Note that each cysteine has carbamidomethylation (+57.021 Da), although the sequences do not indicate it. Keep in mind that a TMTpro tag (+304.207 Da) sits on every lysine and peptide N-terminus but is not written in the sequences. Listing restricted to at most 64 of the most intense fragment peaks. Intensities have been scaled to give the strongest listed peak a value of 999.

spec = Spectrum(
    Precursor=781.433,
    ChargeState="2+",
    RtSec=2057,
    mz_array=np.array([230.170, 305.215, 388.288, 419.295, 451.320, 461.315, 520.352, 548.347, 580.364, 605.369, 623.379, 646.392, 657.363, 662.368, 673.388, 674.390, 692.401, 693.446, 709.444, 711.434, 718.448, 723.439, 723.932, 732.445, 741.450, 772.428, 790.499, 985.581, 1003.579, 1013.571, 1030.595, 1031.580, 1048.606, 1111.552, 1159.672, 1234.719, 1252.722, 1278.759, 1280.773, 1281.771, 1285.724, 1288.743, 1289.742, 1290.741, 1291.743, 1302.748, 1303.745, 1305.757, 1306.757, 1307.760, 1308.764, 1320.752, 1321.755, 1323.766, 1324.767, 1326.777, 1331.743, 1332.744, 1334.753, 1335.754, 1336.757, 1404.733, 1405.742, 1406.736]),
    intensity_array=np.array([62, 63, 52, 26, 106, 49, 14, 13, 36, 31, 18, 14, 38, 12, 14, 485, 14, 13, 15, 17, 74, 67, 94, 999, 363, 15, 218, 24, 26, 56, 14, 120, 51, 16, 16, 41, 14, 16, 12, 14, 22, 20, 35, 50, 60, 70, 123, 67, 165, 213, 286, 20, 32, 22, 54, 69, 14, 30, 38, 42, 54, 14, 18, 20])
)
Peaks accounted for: tag ion 305.215, y1 451.320, b1 461.315, a2 520.352, b2 548.347, y2 580.364, b3 605.369, b4-H3PO4 674.390, y3 693.446, prec-H3PO4 2+ 732.445, prec-H2O 2+ 772.428, y4 790.499, y7-H3PO4 1003.579, b7-H3PO4 1013.571, b7 1111.552
Suggested sequence: RSGS(ph)PLEK
How sure: very high
Modifications: phosphorylation on S4; Formula: C52[13C]14H115N14[15N]4O22P; Calculated mass: 1560.8522 Da; Matched intensity: 44%; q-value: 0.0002; Species: Homo sapiens; Neutral mass: 1560.851 Da; Order not fixed by the main ion series: none

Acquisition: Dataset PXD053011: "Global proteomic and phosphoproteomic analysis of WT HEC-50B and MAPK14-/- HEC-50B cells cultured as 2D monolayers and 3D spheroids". Sample from Homo sapiens. Conditions of this sample: strain: HEC-50B; material: cells; time: 12 days culture; extract: phosphopeptides (Fe-NTA enrichment); mixed conditions: wild type and MAPK14 knockout, 2D monolayer and 3D spheroid; fraction: 1. The digesting enzyme was trypsin. Note that the data were acquired on Orbitrap Exploris 480 with HCD fragmentation.